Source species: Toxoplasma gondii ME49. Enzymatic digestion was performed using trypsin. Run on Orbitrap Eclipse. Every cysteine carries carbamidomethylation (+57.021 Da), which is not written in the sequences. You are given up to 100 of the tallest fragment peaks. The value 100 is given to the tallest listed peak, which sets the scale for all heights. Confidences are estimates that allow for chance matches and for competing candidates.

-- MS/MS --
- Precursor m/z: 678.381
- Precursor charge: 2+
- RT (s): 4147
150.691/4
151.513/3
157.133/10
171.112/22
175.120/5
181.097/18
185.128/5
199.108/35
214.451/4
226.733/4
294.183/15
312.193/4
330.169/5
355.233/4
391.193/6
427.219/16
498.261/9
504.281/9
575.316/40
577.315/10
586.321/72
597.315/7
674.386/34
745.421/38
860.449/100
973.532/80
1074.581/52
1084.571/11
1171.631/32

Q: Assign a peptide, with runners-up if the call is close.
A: LAPTIDAVALSER
Certainty: confident, 99%

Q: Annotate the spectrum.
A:
y1+ +R: 175.120
y3+ +SE: 391.193
y4+ +L: 504.281
y5+ +A: 575.316
y6+ +V: 674.386
y7+ +A: 745.421
y8+ +D: 860.449
y9+ +I: 973.532
y10+ +T: 1074.581
y11+ +P: 1171.631
y11++: 586.321
b2+ +LA: 185.128
y11-H2O++: 577.315
a2+: 157.133
int AV: 171.112
int PT-H2O: 181.097
int PT: 199.108
int PTI-H2O: 294.183
int PTI: 312.193
int TID: 330.169
int AVAL: 355.233
int PTID: 427.219

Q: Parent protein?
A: ATP-dependent metallopeptidase HflB subfamily protein (TGME49_202630, S8F993), residues 828 to 840.